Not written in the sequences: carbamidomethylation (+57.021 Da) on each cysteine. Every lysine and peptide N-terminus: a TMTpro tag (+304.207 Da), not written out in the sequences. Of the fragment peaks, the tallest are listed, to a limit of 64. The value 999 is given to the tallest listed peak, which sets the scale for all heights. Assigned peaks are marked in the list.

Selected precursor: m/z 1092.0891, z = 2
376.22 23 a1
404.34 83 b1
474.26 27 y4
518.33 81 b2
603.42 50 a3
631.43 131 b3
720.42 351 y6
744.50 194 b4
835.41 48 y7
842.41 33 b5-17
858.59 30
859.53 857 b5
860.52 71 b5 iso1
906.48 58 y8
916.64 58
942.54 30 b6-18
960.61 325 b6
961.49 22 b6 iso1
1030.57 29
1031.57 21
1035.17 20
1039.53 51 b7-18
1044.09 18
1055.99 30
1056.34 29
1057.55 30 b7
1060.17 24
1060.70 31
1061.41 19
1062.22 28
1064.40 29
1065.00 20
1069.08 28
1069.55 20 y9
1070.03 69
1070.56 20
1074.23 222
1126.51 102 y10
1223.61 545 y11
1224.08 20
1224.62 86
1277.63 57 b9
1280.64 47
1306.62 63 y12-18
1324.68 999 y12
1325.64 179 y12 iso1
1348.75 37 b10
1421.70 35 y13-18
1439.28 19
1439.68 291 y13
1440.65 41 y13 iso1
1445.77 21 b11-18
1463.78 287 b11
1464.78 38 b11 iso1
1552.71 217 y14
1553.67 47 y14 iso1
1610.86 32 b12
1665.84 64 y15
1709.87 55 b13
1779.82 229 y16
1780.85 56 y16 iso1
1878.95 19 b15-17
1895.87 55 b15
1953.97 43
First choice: VNLLDTPGYADFVGELR
Est. probability: 99%
Formula: C93[13C]7H156N22[15N]2O30; Mass error: +1.9 ppm; Bond coverage: 14 of 16; From protein: Translation elongation factor G-related protein (KY5_1312, A0A291Q3J0); Protein positions: 91-107; Species: Streptomyces formicae; Residues the ladder does not order: G14-E15, L16-R17

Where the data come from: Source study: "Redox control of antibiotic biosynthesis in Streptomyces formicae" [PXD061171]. The biological material was derived from Streptomyces formicae. Sample conditions: material: whole-cell biomass; medium: SFM agar; time: 5 days growth. The digesting enzyme was trypsin. How were the spectra acquired? On Orbitrap Eclipse, using CID. Fragments were measured at unit resolution, so match them within 0.5 m/z.